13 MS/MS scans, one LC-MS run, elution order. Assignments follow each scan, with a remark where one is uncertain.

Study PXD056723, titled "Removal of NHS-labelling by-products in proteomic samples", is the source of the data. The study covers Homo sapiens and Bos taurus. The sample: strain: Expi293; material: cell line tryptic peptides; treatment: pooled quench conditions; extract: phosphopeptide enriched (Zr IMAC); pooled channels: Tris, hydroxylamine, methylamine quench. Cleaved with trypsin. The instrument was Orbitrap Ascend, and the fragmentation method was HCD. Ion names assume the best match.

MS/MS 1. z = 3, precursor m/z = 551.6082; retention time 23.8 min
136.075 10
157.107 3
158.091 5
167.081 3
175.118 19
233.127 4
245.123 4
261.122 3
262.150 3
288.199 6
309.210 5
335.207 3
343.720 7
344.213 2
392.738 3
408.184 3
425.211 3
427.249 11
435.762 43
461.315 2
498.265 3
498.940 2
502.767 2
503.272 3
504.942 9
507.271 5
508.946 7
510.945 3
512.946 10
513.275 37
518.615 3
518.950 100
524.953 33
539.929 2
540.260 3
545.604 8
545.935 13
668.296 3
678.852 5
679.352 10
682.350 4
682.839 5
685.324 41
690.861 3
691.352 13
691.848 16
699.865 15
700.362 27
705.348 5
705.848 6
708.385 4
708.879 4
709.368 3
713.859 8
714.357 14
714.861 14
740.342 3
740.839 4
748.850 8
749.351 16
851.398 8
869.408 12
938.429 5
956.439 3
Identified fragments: 175.12 y1, 262.15 y2, 425.21 y3, 685.32 y5, 869.41 y7, 461.32 b1, 309.21 b2++, 157.11 y1-H2O, 158.09 y1-NH3, 245.12 y2-NH3, 408.18 y3-NH3, 668.30 y5-NH3, 851.40 y7-H2O, 938.43 y8-H3PO4, 343.72 b3-H3PO4++, 435.76 b5-H3PO4++, 690.86 b9-H3PO4++, 518.95 parent-H3PO4+++, 545.60 parent-H2O+++, 545.94 parent-NH3+++, 233.13 int. PY-CO, 261.12 int. PY, 136.08 imm(Y)
Call: (+304.21)-RRS(+79.97)PSPYYSR (high, 95%)

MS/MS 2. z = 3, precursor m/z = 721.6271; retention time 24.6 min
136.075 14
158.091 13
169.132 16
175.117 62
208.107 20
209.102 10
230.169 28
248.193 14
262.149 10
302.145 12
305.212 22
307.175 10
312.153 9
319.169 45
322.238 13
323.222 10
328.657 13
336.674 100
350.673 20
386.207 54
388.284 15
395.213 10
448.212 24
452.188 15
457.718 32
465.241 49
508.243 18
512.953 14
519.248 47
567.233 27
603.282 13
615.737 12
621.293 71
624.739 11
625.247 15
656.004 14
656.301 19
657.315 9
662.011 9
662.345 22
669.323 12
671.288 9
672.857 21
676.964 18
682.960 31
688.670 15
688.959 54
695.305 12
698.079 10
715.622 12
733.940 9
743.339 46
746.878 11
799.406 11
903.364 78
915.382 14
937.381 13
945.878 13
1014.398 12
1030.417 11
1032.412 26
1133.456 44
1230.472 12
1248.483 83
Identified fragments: 175.12 y1, 262.15 y2, 319.17 y3, 448.21 y4, 519.25 y5, 656.30 y6, 328.66 y6++, 743.34 y7, 903.36 y8, 452.19 y8++, 1032.41 y9, 1133.46 y10, 567.23 y10++, 1248.48 y11, 624.74 y11++, 465.24 b1, 915.38 b5, 1030.42 b6, 158.09 y1-NH3, 302.15 y3-NH3, 1014.40 y9-H2O, 1230.47 y11-H2O, 615.74 y11-H2O++, 621.29 b3-H3PO4, 715.62 parent-H2O+++, 209.10 int. HA, 312.15 int. PVD, 305.21 cleaved tag
Call: (+304.21)-C(+57.02)SS(+79.97)PVDTEC(+57.02)SHAEGSR (high, 85%); (+304.21)-C(+57.02)S(+79.97)SPVDTEC(+57.02)SHAEGSR (very low, 15%)
The fragments leave the site open.

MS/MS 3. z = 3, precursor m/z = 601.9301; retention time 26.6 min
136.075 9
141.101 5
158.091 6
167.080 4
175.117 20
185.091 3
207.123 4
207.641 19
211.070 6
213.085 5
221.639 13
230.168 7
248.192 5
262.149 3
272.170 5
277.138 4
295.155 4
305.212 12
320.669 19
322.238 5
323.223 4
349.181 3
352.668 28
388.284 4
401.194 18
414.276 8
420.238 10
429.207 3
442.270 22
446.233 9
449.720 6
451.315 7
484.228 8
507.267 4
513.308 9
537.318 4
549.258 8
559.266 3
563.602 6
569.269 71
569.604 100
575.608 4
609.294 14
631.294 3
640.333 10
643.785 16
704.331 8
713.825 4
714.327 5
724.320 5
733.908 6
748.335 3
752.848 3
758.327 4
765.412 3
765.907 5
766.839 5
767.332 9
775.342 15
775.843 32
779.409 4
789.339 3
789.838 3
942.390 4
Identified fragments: 175.12 y1, 262.15 y2, 349.18 y3, 446.23 y4, 609.29 y5, 724.32 y6, 484.23 y8++, 420.24 b1, 507.27 b2, 158.09 y1-NH3, 429.21 y4-NH3, 643.79 y11-H3PO4++, 549.26 b7-H3PO4++, 569.27 parent-H3PO4+++, 136.08 imm(Y), 305.21 cleaved tag, 569.60 parent-H3PO4+++ 13C
Call: (+304.21)-DSYS(+79.97)SRDYPSSR (moderate, 80%); (+304.21)-DSYSS(+79.97)RDYPSSR (very low, 10%)
The fragments leave the site open.

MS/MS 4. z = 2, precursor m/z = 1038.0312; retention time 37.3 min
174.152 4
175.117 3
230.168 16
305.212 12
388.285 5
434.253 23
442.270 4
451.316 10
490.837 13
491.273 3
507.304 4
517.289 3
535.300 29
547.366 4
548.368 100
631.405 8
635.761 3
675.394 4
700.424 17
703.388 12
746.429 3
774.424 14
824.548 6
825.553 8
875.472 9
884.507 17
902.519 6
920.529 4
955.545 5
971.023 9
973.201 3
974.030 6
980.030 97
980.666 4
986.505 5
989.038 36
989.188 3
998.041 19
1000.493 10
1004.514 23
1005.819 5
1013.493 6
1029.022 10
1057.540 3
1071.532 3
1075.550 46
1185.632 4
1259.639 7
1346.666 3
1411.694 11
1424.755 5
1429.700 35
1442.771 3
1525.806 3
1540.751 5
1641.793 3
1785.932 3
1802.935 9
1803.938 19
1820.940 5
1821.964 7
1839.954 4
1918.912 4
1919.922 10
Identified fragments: 451.32 y1, 548.37 y2, 1000.49 y6, 1071.53 y7, 1540.75 y12, 1641.79 y13, 434.25 b1, 535.30 b2, 703.39 b4, 774.42 b5, 875.47 b6, 1004.51 b7, 1075.55 b8, 1259.64 b10, 1346.67 b11, 631.41 y3-H3PO4, 902.52 y6-H3PO4, 1442.77 y12-H3PO4, 517.29 b2-H2O, 986.51 b7-H2O, 1057.54 b8-H2O, 1429.70 b12-H3PO4, 507.30 a2, 675.39 a4, 746.43 a5, 989.04 parent-H3PO4++, 1029.02 parent-H2O++, 305.21 cleaved tag
Call: (+304.21)-ETPAATEAPSST(+79.97)PK(+304.21) (very high, 98%)

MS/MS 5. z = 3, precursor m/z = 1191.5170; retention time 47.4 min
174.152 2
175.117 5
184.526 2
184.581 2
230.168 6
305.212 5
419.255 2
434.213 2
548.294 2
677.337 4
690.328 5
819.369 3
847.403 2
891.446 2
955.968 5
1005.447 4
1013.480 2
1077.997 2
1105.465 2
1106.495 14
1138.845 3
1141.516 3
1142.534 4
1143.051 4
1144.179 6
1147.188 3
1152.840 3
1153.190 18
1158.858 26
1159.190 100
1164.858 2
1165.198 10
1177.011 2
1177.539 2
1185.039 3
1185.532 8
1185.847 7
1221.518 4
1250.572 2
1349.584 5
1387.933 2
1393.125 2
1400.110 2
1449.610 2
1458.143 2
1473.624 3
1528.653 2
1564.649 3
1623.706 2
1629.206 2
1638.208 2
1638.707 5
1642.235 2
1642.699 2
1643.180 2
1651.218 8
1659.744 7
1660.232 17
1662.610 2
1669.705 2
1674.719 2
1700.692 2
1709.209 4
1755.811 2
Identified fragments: 175.12 y1, 434.21 y3, 690.33 y5, 819.37 y6, 1005.45 y7, 1106.50 y8, 1221.52 y9, 1349.58 y10, 891.45 y11++, 955.97 y12++, 1013.48 y13++, 1078.00 y14++, 1185.53 y16++, 419.26 b1, 548.29 b2, 677.34 b3, 1662.61 b11, 1528.65 y22-H3PO4++, 847.40 b5-H3PO4, 1449.61 b10-H3PO4, 1564.65 b11-H3PO4, 1185.04 b15-H3PO4++, 1393.13 b18-H3PO4++, 1158.86 parent-H3PO4+++, 1185.85 parent-NH3+++, 305.21 cleaved tag, 1159.19 parent-H3PO4+++ 13C
Call: (+304.21)-NEETS(+79.97)EESQEDEK(+304.21)QDTWEQQQMR (moderate, 65%); (+304.21)-NEET(+79.97)SEESQEDEK(+304.21)QDTWEQQQMR (very low, 25%); (+304.21)-NEETSEES(+79.97)QEDEK(+304.21)QDTWEQQQMR (very low, 5%)
The fragments leave the site open.

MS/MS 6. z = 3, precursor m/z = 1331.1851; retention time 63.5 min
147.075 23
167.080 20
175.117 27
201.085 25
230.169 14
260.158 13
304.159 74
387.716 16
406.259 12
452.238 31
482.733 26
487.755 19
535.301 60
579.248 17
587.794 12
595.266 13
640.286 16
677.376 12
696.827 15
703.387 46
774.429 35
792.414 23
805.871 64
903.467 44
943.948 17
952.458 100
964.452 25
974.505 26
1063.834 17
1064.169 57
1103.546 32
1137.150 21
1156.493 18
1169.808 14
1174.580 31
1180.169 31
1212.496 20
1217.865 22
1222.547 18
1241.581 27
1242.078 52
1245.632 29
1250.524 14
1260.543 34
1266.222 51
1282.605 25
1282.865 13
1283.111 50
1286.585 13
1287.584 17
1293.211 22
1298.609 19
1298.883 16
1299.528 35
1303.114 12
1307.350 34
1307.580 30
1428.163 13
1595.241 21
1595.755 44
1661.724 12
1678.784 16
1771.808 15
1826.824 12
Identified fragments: 147.08 y1, 260.16 y2, 406.26 b1, 792.41 b4, 964.45 b6, 482.73 b6++, 1222.55 b8, 640.29 b9++, 696.83 b10++
Call: (+304.21)-TRDDGDEEGLLTHS(+79.97)EEELEHS(+79.97)QDTDADDGALQ (very low, 35%); (+304.21)-TRDDGDEEGLLT(+79.97)HSEEELEHS(+79.97)QDTDADDGALQ (very low, 20%); (+304.21)-TRDDGDEEGLLTHS(+79.97)EEELEHSQDT(+79.97)DADDGALQ (very low, 10%); (+304.21)-TRDDGDEEGLLTHSEEELEHS(+79.97)QDT(+79.97)DADDGALQ (very low, 10%); something unlisted (very low, 25%)
The fragments leave the site open.

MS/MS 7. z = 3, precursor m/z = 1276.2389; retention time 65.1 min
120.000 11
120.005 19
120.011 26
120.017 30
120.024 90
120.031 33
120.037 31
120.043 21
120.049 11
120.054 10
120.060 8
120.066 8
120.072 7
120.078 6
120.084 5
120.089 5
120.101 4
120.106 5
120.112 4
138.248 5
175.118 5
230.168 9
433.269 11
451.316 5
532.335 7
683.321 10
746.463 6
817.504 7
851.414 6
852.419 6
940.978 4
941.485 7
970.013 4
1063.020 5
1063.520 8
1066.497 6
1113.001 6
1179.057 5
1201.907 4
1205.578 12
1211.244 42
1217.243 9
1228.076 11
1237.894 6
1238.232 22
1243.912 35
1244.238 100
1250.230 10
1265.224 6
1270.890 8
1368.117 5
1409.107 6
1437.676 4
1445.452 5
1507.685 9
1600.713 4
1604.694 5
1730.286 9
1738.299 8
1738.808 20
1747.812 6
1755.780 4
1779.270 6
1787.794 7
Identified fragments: 175.12 y1, 683.32 y6, 851.41 y8, 1066.50 y11, 1437.68 y14, 1604.69 y15, 433.27 b1, 532.34 b2, 746.46 b4, 817.50 b5, 940.98 b16-H3PO4++, 1063.02 b18-H3PO4++, 1600.71 b29-H3PO4++, 852.42 y8 13C, 941.49 b16-H3PO4++ 13C, 1063.52 b18-H3PO4++ 13C
Call: (+304.21)-QVLTAPGS(+79.97)AGQPRSEDEDS(+79.97)LEEAGSPAPGPC(+57.02)PR (moderate, 70%); (+304.21)-QVLTAPGSAGQPRS(+79.97)EDEDS(+79.97)LEEAGSPAPGPC(+57.02)PR (very low, 10%); something unlisted (very low, 20%)
The fragments leave the site open.

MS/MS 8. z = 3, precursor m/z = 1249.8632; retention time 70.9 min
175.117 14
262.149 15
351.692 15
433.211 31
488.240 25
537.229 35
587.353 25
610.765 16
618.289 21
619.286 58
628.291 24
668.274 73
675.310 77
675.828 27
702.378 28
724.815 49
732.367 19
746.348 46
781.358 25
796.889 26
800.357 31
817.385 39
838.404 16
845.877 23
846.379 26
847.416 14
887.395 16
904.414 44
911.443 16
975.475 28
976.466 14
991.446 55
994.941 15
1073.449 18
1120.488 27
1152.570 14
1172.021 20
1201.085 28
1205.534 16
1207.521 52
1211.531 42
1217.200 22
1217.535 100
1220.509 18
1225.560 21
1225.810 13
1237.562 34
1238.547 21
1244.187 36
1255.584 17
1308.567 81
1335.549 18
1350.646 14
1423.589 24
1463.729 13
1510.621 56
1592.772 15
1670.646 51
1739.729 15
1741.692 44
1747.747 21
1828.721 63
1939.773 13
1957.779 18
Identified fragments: 175.12 y1, 262.15 y2, 433.21 y4, 618.29 y6, 675.31 y7, 746.35 y8, 817.39 y9, 904.41 y10, 991.45 y11, 1120.49 y12, 1207.52 y13, 1308.57 y14, 1423.59 y15, 1510.62 y16, 1670.65 y17, 1741.69 y18, 1828.72 y19, 800.36 b4, 1073.45 b7, 537.23 b7++, 1220.51 b8, 610.77 b8++, 1335.55 b9, 668.27 b9++, 724.82 b10++, 781.36 b11++, 845.88 b12++, 887.40 y10-NH3, 587.35 b3-H3PO4, 702.38 b4-H3PO4, 351.69 b4-H3PO4++, 975.48 b7-H3PO4, 488.24 b7-H3PO4++, 1237.56 b9-H3PO4, 619.29 b9-H3PO4++, 1350.65 b10-H3PO4, 675.83 b10-H3PO4++, 1463.73 b11-H3PO4, 732.37 b11-H3PO4++, 1592.77 b12-H3PO4, 796.89 b12-H3PO4++, 847.42 b13-H3PO4++, 911.44 b14-H3PO4++, 994.94 b15-H2O++, 1217.20 parent-H3PO4+++, 1244.19 parent-NH3+++, 846.38 b12++ 13C
Call: (+304.21)-RGS(+79.97)DASDFDLLETQSAC(+57.02)SDTSESSAAGGQGNSR (very high, 98%)

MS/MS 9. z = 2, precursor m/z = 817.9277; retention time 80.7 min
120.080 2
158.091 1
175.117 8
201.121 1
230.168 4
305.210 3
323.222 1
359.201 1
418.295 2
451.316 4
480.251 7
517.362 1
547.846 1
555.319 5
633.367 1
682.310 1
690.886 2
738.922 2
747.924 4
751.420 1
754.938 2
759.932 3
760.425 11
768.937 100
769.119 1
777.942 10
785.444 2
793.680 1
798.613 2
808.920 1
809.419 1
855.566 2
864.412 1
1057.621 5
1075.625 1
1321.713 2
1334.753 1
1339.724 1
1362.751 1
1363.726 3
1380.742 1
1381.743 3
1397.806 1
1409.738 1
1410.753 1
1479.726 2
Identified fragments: 175.12 y1, 480.25 y4, 682.31 y6, 418.30 b1, 517.36 b2, 158.09 y1-NH3, 864.41 y8-H3PO4, 855.57 b5-H3PO4, 1057.62 b7-H3PO4, 1362.75 b10-H3PO4, 768.94 parent-H3PO4++, 808.92 parent-H2O++, 809.42 parent-NH3++, 120.08 imm(F), 305.21 cleaved tag
Call: (+304.21)-LVRLS(+79.97)SDSFAR (very high, 98%)

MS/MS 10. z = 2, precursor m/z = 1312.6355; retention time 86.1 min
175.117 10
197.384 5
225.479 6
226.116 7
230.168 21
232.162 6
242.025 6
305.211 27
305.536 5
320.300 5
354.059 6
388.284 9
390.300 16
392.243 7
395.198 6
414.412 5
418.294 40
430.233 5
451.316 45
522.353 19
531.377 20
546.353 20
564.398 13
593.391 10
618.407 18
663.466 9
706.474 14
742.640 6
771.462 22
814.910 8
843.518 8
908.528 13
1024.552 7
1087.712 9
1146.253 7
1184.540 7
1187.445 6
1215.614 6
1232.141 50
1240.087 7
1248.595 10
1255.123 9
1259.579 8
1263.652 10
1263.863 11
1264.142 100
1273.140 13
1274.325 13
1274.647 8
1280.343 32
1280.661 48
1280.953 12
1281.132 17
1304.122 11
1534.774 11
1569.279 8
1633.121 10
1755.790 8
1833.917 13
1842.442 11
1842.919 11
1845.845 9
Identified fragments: 451.32 y1, 522.35 y2, 593.39 y3, 706.47 y4, 908.53 y6, 418.29 b1, 531.38 b2, 618.41 b3, 843.52 b5, 390.30 a1, 1304.12 parent-NH3++, 305.21 cleaved tag
Call: (+304.21)-LLSPQM(+15.99)S(+79.97)GEEEDSDLAAK(+304.21) (high, 95%); (+304.21)-LLSPQM(+15.99)SGEEEDS(+79.97)DLAAK(+304.21) (very low, 5%)
The fragments leave the site open.

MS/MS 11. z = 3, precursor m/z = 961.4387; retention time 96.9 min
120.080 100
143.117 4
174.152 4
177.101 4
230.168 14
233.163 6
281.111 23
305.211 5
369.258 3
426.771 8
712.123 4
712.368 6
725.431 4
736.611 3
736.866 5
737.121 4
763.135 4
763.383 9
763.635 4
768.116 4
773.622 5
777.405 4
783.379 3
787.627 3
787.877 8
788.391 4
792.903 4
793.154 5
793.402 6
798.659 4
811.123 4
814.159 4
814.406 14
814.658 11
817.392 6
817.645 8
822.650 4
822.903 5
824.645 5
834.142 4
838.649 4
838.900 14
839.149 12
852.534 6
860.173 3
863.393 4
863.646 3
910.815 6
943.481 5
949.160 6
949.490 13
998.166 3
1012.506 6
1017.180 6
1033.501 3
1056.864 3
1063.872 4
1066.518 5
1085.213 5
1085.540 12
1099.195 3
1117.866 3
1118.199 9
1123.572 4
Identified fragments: 369.26 b1++, 852.53 b2, 426.77 b2++, 792.90 b11-H3PO4++, 793.40 b11-H3PO4++ 13C
Call: (+304.21)-K(+304.21)DSS(+79.97)C(+57.02)AGGSSGAGSS(+79.97)GPRGK(+304.21) (very low, 5%); (+304.21)-K(+304.21)DSS(+79.97)C(+57.02)AGGSSGAGS(+79.97)SGPRGK(+304.21) (very low, 5%); (+304.21)-K(+304.21)DS(+79.97)SC(+57.02)AGGSSGAGSS(+79.97)GPRGK(+304.21) (very low, 5%); (+304.21)-K(+304.21)DS(+79.97)SC(+57.02)AGGSSGAGS(+79.97)SGPRGK(+304.21) (very low, 5%); something unlisted (moderate, 80%)
The fragments leave the site open.

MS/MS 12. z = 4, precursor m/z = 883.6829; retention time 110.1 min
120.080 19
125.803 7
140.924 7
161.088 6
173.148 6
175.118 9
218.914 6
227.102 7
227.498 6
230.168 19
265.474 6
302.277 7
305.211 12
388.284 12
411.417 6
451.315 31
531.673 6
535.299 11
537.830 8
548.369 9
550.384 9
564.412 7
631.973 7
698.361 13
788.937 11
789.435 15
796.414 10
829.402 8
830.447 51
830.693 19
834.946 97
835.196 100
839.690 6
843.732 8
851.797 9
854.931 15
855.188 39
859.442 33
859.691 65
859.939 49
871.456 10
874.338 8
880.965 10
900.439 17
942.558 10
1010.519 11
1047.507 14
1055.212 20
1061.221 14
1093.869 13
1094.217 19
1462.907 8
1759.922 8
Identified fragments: 175.12 y1, 537.83 y7++, 535.30 b2, 698.36 b3, 829.40 b4, 900.44 b5, 1047.51 b6, 788.94 b8++, 120.08 imm(F), 305.21 cleaved tag, 789.44 b8++ 13C
Call: (+304.21)-TEYMAFPK(+304.21)PFES(+79.97)SSS(+79.97)IGAEK(+304.21)PR (very low, 20%); (+304.21)-TEYMAFPK(+304.21)PFES(+79.97)S(+79.97)SSIGAEK(+304.21)PR (very low, 20%); (+304.21)-TEYMAFPK(+304.21)PFES(+79.97)SS(+79.97)SIGAEK(+304.21)PR (very low, 15%); (+304.21)-TEYMAFPK(+304.21)PFESS(+79.97)SS(+79.97)IGAEK(+304.21)PR (very low, 15%); something unlisted (very low, 30%)
The fragments leave the site open.

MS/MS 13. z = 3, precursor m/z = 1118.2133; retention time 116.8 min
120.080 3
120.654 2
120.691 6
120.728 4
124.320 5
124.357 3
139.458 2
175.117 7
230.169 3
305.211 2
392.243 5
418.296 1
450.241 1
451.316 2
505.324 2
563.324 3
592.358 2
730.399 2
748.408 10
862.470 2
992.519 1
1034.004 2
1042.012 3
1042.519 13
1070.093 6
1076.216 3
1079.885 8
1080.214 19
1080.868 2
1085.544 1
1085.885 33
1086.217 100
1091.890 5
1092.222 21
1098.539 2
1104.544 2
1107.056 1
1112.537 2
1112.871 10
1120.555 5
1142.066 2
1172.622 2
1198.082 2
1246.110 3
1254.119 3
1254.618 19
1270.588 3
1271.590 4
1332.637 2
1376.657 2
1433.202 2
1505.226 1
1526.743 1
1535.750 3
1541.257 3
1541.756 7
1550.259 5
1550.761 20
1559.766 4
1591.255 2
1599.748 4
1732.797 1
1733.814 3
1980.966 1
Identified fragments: 175.12 y1, 450.24 y3, 563.32 y4, 862.47 y7, 1120.56 y9, 1042.01 y18++, 1254.12 y22++, 392.24 b1, 505.32 b2, 592.36 b3, 1270.59 b9, 748.41 b5-H3PO4, 1172.62 b9-H3PO4, 1085.54 parent-H3PO4+++, 1112.54 parent-NH3+++, 120.08 imm(F), 305.21 cleaved tag, 1271.59 b9 13C
Call: (+304.21)-SLSSS(+79.97)PQAQPPRPAELSDEEVAELFQR (moderate, 70%); (+304.21)-SLSS(+79.97)SPQAQPPRPAELSDEEVAELFQR (very low, 15%)
The fragments leave the site open.